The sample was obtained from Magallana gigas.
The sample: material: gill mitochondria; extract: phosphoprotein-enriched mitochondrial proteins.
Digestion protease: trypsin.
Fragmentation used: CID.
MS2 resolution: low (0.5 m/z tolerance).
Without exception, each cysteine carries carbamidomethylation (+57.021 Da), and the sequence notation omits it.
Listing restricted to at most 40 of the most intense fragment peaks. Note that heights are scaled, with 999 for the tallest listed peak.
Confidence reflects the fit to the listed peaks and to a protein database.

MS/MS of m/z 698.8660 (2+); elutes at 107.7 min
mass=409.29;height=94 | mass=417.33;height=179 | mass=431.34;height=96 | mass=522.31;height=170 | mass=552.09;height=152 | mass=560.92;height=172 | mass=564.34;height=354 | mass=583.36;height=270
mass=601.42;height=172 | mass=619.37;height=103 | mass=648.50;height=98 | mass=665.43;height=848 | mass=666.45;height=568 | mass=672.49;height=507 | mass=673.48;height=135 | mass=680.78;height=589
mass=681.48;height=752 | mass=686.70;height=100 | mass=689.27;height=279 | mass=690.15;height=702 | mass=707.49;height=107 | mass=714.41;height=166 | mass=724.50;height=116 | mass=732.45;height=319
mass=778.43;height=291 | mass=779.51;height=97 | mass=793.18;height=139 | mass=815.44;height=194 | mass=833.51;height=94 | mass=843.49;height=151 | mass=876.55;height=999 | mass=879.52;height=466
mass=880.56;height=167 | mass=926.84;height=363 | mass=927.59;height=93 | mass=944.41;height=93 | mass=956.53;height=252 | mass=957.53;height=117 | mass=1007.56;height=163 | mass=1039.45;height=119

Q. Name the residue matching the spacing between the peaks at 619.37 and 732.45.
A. Gap: 113.08 | Match: leucine or isoleucine (L/I) | Residue mass: 113.08

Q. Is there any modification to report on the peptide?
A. None.

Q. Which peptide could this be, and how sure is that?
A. EFLQTLTFQNR - 0.99

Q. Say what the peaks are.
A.
  665.43 y5
  690.15 precursor-H2O(2+)
  879.52 y7
  564.34 y4
  732.45 b6
  778.43 y6
  815.44 b7-H2O
  417.33 y3
  560.92 y9(2+)
  601.42 b5-H2O
  880.56 y7 M+1
  714.41 b6-H2O
  1007.56 y8
  619.37 b5
  779.51 y6 M+1
  833.51 b7

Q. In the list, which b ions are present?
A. b5, b6 and b7.